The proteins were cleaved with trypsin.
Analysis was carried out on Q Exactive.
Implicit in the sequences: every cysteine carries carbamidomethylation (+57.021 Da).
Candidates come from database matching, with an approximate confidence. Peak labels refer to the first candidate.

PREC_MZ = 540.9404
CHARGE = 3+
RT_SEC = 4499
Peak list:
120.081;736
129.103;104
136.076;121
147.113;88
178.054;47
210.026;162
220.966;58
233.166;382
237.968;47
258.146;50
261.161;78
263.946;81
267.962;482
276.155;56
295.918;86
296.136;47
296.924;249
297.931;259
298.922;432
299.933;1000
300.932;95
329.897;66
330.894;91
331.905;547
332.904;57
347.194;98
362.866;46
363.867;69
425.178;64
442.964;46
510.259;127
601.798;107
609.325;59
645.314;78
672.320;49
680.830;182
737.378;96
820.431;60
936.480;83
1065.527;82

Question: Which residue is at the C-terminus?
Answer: Lysine, written K.

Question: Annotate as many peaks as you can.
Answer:
120.08	Imm-F
129.10	y1-H2O
136.08	Imm-Y
147.11	y1
233.17	a2
258.15	y2-H2O
261.16	b2
276.16	y2
296.14	ASH internal
347.19	y3
425.18	ASHE internal
510.26	y4
601.80	y10++
609.33	y5
645.31	y11++
672.32	y12-NH3++
680.83	y12++
737.38	y6
936.48	y8
1065.53	y9

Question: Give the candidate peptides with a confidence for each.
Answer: {"FLASHEAQQVYAEK": "99%"}

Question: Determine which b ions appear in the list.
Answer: b2.

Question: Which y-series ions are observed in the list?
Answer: y1, y2, y3, y4, y5, y6, y8, y9, y10, y11 and y12.

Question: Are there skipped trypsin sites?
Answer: None were missed.

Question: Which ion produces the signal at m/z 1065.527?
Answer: The peak at m/z 1065.527 is assigned to y9, which represents the last 9 residues (EAQQVYAEK), charge 1+.